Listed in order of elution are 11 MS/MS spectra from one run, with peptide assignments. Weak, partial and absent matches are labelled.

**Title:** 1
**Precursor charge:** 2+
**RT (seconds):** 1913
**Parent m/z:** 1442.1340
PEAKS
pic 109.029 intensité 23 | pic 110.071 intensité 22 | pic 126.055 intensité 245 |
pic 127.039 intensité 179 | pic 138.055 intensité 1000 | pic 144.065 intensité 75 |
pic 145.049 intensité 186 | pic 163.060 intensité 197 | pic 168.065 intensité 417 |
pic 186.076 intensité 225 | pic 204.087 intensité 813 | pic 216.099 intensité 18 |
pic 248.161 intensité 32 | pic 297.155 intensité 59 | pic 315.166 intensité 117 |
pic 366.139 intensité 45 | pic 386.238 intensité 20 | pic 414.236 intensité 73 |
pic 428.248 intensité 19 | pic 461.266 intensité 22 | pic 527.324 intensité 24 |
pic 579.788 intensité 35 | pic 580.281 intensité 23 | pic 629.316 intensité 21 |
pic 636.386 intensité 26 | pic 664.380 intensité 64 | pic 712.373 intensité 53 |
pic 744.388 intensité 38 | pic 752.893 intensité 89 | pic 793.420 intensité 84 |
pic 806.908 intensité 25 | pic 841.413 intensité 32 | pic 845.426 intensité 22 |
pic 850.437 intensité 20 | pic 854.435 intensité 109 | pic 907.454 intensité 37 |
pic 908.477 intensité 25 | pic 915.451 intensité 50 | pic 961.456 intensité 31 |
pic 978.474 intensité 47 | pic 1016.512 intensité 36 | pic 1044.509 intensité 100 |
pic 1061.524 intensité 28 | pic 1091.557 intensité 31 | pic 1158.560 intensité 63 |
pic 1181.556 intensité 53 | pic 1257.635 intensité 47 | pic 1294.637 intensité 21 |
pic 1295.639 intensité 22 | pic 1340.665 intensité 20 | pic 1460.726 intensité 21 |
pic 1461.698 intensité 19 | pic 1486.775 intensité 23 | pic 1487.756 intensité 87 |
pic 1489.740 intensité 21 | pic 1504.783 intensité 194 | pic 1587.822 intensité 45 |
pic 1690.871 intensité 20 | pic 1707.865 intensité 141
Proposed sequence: VSQVLHEGGHN[Glycan:HexNAc2Hex6]VTK
P(correct): 0.90
Fragment assignments: 138.055: HexNAc fragment; 204.087: HexNAc; 168.065: HexNAc-2H2O; 186.076: HexNAc-H2O; 1504.783: Y0+; 1707.865: Y1+; 315.166: b(3)+; 854.435: Y1++; 1044.509: b(10)+; 752.893: Y0++; 793.420: b(7)+; 144.065: HexNAc fragment; 414.236: b(4)+; 664.380: b(6)+; 1158.560: b(11)+; 297.155: b(3)-H2O+; 712.373: y(7)+; 978.474: y(9)+; 1257.635: b(12)+; 366.139: HexHexNAc; 907.454: b(9)+; 579.788: b(11)++; 248.161: y(2)+; 841.413: y(8)+; 961.456: y(9)-NH3+; 1091.557: y(10)+; 636.386: a(6)+; 527.324: b(5)+; 110.071: Imm-H; 461.266: y(4)+; 629.316: b(12)++; 850.437: b(8)+; 1340.665: b(13)-H2O+; 386.238: a(4)+; 428.248: int. SQVL; 216.099: int. SQ

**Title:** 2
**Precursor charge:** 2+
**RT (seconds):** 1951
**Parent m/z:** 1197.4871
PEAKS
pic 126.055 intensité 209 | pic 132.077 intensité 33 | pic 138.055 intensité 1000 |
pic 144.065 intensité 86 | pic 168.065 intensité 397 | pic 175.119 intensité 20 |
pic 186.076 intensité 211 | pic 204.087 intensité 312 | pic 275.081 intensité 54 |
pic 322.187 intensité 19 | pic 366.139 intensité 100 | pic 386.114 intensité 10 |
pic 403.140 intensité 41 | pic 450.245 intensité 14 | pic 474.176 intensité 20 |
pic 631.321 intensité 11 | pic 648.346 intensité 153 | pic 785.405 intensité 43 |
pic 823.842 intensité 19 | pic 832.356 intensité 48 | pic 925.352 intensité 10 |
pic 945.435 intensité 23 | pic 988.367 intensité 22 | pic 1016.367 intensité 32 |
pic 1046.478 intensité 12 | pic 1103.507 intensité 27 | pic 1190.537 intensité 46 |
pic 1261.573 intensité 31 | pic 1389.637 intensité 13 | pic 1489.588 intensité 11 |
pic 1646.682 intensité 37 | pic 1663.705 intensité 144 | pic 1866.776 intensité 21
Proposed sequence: NC[Carbamidomethyl]QASGTC[Carbamidomethyl]HPTQFR with O-linked sugar of composition HexNAc2Hex2 (+730.264 Da); the site is not settled
P(correct): 0.90
Fragment assignments: 138.055: HexNAc fragment; 168.065: HexNAc-2H2O; 204.087: HexNAc; 186.076: HexNAc-H2O; 648.346: y(5)+; 1663.705: Y0+; 366.139: HexHexNAc; 144.065: HexNAc fragment; 275.081: b(2)+; 832.356: Y0++; 1190.537: y(10)+; 785.405: y(6)+; 403.140: b(3)+; 1016.367: b(9)+; 1261.573: y(11)+; 1103.507: y(9)+; 945.435: y(7)+; 988.367: a(9)+; 1866.776: Y1+; 175.119: y(1)+; 474.176: b(4)+; 322.187: y(2)+; 450.245: y(3)+; 1389.637: y(12)+; 1046.478: y(8)+; 1489.588: b(13)+; 631.321: y(5)-NH3+; 386.114: b(3)-NH3+

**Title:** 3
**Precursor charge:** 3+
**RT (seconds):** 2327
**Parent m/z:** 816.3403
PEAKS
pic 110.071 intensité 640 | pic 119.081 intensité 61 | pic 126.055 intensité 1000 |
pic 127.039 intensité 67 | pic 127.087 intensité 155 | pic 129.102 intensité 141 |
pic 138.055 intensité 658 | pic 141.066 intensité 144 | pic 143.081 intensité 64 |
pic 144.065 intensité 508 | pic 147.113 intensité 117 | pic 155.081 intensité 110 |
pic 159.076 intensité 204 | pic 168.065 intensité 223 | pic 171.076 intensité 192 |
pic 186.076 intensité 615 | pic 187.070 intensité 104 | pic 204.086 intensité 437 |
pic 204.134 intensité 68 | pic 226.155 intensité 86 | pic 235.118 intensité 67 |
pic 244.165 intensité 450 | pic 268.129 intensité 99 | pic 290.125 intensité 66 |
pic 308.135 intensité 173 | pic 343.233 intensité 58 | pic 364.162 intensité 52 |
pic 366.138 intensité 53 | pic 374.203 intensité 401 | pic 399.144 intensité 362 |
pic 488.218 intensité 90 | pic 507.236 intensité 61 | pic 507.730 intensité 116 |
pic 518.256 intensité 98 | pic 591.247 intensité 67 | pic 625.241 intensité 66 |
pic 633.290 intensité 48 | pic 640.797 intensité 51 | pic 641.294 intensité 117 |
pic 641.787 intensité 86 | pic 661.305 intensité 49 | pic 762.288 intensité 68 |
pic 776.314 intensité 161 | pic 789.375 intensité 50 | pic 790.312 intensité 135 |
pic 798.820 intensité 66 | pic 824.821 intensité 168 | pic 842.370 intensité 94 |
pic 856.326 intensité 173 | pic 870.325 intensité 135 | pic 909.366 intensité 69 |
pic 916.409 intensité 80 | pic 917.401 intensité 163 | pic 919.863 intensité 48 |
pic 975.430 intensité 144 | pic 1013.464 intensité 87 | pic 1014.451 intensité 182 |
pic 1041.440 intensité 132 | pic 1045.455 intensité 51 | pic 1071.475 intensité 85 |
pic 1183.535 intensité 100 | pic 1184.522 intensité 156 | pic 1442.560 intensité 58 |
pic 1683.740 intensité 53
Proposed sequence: TC[Carbamidomethyl]HPEHFQC[Carbamidomethyl]TSGHC[Carbamidomethyl]VPK + O-linked sugar of composition HexNAc1Hex1 (+365.132 Da) (site open)
P(correct): 0.90
Fragment assignments: 138.055: HexNAc fragment; 110.071: Imm-H; 186.076: HexNAc-H2O; 144.065: HexNAc fragment; 244.165: y(2)+; 204.086: HexNAc; 399.144: b(3)+; 168.065: HexNAc-2H2O; 129.102: y(1)-H2O+; 790.312: b(13)++; 870.325: b(14)++; 1041.440: Y0++; 147.113: y(1)+; 842.370: y(14)++; 226.155: y(2)-H2O+; 909.366: b(7)+; 235.118: int. HP; 625.241: b(5)+; 1442.560: b(12)+; 343.233: y(3)+; 366.138: HexHexNAc; 1683.740: y(14)+; 364.162: int. HPE; 1045.455: y(9)+; 919.863: b(15)++

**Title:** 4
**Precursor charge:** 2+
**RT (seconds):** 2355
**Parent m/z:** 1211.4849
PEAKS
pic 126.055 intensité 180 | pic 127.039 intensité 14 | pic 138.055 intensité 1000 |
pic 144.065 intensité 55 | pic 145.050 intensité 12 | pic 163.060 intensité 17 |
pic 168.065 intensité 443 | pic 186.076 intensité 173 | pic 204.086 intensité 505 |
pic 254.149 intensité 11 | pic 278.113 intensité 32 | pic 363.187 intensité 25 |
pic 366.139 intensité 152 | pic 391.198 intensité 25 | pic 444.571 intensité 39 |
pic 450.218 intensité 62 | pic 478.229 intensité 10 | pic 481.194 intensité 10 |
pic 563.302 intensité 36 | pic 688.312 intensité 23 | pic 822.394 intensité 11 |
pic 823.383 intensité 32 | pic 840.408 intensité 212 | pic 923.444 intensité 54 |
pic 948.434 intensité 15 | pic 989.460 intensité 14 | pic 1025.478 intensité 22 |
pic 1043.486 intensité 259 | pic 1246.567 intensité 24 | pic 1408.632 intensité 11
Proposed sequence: YN[Glycan:HexNAc3Hex6]ISSEK
P(correct): 0.90
Fragment assignments: 138.055: HexNAc fragment; 204.086: HexNAc; 168.065: HexNAc-2H2O; 1043.486: Y1+; 840.408: Y0+; 186.076: HexNAc-H2O; 366.139: HexHexNAc; 450.218: y(4)+; 144.065: HexNAc fragment; 563.302: y(5)+; 278.113: b(2)+; 391.198: b(3)+; 363.187: y(3)+; 1246.567: Y2+; 478.229: b(4)+

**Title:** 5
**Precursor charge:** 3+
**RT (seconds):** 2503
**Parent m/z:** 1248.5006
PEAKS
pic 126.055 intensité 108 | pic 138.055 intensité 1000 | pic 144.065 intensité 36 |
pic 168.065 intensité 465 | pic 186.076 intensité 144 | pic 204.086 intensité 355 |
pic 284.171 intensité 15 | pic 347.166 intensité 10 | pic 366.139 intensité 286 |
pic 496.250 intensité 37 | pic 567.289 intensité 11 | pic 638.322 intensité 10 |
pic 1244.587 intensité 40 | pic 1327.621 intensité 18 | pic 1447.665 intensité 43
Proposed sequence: NLSYEAAPDHK, glycosylated (about 2499 Da of glycan, composition uncertain)
P(correct): 0.90
Fragment assignments: 138.055: HexNAc fragment; 168.065: HexNAc-2H2O; 204.086: HexNAc; 366.139: HexHexNAc; 186.076: HexNAc-H2O; 1447.665: Y1+; 1244.587: Y0+; 496.250: y(4)+; 144.065: HexNAc fragment; 284.171: y(2)+; 567.289: y(5)+; 638.322: y(6)+

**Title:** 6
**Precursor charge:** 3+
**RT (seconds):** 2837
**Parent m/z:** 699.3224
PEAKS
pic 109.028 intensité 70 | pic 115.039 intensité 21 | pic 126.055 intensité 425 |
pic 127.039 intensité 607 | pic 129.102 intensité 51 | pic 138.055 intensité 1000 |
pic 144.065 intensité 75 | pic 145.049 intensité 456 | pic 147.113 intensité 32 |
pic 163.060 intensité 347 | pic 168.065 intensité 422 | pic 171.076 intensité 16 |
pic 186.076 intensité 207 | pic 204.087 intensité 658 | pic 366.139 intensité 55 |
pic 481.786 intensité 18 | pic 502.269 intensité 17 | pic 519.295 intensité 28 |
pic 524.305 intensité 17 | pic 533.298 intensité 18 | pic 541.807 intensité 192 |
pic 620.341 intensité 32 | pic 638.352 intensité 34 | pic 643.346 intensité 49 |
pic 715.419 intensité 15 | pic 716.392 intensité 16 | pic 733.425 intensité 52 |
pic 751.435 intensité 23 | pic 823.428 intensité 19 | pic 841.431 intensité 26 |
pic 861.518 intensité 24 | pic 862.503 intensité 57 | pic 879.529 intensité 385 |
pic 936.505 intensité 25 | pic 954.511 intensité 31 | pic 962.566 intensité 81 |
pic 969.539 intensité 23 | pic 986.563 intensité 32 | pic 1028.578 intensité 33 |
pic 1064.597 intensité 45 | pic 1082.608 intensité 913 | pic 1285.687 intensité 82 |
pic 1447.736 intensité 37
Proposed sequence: KLN[Glycan:HexNAc2Hex5]YTLK
P(correct): 0.90
Fragment assignments: 138.055: HexNAc fragment; 1082.608: Y1+; 204.087: HexNAc; 168.065: HexNAc-2H2O; 879.529: Y0+; 186.076: HexNAc-H2O; 541.807: Y1++; 1285.687: Y2+; 144.065: HexNAc fragment; 366.139: HexHexNAc; 733.425: b(6)+; 129.102: y(1)-H2O+; 643.346: Y2++; 1447.736: Y3+; 638.352: y(5)+; 147.113: y(1)+; 620.341: b(5)+; 519.295: b(4)+; 751.435: y(6)+; 502.269: b(4)-NH3+; 524.305: y(4)+; 716.392: b(6)-NH3+; 715.419: b(6)-H2O+

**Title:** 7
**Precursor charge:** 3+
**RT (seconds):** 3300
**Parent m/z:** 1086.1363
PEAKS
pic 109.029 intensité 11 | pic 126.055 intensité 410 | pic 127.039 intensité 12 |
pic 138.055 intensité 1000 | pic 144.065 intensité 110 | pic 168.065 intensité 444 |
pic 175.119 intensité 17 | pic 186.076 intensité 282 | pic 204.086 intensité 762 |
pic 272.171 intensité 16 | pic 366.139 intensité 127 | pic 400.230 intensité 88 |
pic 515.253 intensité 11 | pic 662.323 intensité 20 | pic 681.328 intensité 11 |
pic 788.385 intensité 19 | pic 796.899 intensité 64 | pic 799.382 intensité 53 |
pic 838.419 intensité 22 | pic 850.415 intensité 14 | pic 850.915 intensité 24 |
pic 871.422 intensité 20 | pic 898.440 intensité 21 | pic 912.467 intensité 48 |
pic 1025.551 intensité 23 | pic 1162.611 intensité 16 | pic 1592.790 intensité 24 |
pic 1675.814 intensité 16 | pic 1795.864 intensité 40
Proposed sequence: N[Glycan:HexNAc5Hex4]STQHIIHFDQPR
P(correct): 0.90
Fragment assignments: 138.055: HexNAc fragment; 204.086: HexNAc; 168.065: HexNAc-2H2O; 186.076: HexNAc-H2O; 366.139: HexHexNAc; 144.065: HexNAc fragment; 400.230: y(3)+; 796.899: Y0++; 799.382: y(6)+; 912.467: y(7)+; 1795.864: Y1+; 1592.790: Y0+; 1025.551: y(8)+; 898.440: Y1++; 662.323: y(5)+; 175.119: y(1)+; 1162.611: y(9)+; 272.171: y(2)+; 681.328: b(6)+; 515.253: y(4)+

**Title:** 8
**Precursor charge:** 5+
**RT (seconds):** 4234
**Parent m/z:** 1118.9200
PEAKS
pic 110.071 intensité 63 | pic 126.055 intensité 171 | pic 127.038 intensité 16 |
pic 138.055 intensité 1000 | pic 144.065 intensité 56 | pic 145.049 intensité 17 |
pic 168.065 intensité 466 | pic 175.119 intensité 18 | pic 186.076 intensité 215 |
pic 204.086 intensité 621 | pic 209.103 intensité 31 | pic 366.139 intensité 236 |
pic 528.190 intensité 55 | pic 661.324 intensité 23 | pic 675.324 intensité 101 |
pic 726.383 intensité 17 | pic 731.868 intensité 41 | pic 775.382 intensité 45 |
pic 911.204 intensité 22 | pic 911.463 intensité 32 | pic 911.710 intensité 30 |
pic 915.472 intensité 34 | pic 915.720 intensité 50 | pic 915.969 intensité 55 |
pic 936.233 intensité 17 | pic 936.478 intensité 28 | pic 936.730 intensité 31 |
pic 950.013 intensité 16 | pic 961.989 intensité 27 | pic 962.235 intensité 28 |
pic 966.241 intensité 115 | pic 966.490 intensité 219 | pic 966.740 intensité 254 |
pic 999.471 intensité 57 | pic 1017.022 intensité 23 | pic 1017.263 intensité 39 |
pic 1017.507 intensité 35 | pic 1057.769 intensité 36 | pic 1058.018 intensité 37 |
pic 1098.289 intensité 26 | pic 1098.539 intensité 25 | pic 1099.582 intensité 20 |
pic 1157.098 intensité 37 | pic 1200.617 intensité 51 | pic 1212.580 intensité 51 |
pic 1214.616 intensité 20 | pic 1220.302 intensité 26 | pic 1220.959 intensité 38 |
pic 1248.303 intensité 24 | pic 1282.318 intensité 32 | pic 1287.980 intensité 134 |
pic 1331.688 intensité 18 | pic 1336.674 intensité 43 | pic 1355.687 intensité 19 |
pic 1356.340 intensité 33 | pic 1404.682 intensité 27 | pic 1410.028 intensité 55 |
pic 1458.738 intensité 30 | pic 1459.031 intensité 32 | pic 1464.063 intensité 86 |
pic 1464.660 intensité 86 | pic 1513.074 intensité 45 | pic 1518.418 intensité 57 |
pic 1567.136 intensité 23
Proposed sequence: IRDQELEDNVHISPN[Glycan:HexNAc4Hex6Fuc1]GSIITIVGTRPSNHGAYR at M+1
P(correct): 0.90
Fragment assignments: 138.055: HexNAc fragment; 204.086: HexNAc; 168.065: HexNAc-2H2O; 966.740: Y1++++ M+2; 366.139: HexHexNAc; 966.490: Y1++++ M+1; 186.076: HexNAc-H2O; 1287.980: Y1+++; 966.241: Y1++++; 675.324: b(11)++; 110.071: Imm-H; 999.471: b(8)+; 144.065: HexNAc fragment; 528.190: Hex2HexNAc; 915.969: Y0++++ M+2; 1212.580: b(10)+; 915.720: Y0++++ M+1; 775.382: b(13)++; 1336.674: Y1+Fuc+++; 731.868: b(12)++; 915.472: Y0++++; 1220.302: Y0+++; 1355.687: Y2+++; 175.119: y(1)+; 950.013: y(18)++

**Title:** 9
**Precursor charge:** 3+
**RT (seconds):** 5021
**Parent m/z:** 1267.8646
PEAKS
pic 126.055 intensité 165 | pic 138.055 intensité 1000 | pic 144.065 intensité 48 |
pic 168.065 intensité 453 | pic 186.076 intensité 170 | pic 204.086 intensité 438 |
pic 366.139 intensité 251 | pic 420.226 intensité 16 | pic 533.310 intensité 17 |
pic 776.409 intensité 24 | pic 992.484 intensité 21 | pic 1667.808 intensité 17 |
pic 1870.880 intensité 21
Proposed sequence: FSLVNDSEGWLC[Carbamidomethyl]IK plus an N-glycan near 2134 Da; its composition is open
P(correct): 0.90
Fragment assignments: 138.055: HexNAc fragment; 168.065: HexNAc-2H2O; 204.086: HexNAc; 366.139: HexHexNAc; 186.076: HexNAc-H2O; 144.065: HexNAc fragment; 776.409: y(6)+; 992.484: y(8)+; 1870.880: Y1+; 1667.808: Y0+; 533.310: y(4)+; 420.226: y(3)+

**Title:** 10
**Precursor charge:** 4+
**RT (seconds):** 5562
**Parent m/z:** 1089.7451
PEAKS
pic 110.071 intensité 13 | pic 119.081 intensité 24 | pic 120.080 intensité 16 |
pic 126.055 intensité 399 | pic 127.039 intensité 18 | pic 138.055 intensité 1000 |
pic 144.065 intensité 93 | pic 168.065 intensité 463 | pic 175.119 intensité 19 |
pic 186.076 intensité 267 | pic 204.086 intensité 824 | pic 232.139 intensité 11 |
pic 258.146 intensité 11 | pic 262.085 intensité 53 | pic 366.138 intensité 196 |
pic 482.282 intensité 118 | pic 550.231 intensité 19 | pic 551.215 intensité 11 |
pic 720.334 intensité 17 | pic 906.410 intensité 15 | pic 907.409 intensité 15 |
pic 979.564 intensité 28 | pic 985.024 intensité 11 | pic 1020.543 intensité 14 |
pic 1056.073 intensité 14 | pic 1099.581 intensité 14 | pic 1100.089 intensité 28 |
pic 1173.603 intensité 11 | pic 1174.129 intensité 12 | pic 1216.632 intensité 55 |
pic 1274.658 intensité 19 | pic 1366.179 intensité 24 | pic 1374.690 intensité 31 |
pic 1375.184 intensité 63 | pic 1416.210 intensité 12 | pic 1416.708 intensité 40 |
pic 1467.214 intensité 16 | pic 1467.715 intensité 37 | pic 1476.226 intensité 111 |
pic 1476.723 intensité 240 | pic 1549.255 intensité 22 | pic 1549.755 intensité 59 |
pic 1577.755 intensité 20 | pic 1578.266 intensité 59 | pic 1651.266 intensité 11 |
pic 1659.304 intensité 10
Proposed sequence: SN[Glycan:HexNAc4Hex4Fuc1]DSFSAASIIFSNGRDLLVGDLHGR at M+1
P(correct): 0.90
Fragment assignments: 138.055: HexNAc fragment; 204.086: HexNAc; 168.065: HexNAc-2H2O; 186.076: HexNAc-H2O; 1476.723: Y1++ M+1; 366.138: HexHexNAc; 482.282: y(4)+; 1476.226: Y1++; 144.065: HexNAc fragment; 1375.184: Y0++ M+1; 1549.755: Y1+Fuc++ M+1; 1578.266: Y2++ M+1; 1216.632: y(23)++; 1374.690: Y0++; 979.564: y(9)+; 1100.089: y(21)++ M+1; 1549.255: Y1+Fuc++; 1577.755: Y2++; 175.119: y(1)+; 120.080: Imm-F; 1020.543: y(19)++; 1056.073: y(20)++; 1099.581: y(21)++; 110.071: Imm-H; 551.215: b(5)+; 985.024: y(18)++; 232.139: y(2)+

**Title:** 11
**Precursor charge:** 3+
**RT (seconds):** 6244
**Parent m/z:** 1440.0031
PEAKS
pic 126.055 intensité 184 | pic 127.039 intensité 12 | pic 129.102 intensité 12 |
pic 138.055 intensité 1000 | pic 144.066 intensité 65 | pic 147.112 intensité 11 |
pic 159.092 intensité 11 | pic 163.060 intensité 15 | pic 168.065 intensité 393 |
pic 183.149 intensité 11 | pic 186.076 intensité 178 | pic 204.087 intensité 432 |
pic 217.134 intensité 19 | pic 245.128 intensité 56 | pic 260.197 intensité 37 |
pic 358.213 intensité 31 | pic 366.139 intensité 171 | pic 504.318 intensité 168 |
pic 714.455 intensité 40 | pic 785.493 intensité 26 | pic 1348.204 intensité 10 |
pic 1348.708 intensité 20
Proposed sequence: no peptide assigned

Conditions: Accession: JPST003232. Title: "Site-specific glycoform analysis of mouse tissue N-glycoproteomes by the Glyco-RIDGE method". Source species: Mus musculus. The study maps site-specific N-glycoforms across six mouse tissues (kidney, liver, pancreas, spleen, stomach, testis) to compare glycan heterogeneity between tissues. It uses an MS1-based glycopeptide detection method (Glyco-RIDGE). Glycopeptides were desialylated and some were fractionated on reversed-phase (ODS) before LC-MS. The enzyme used for digestion was trypsin. Spectrometer: LTQ Orbitrap Velos.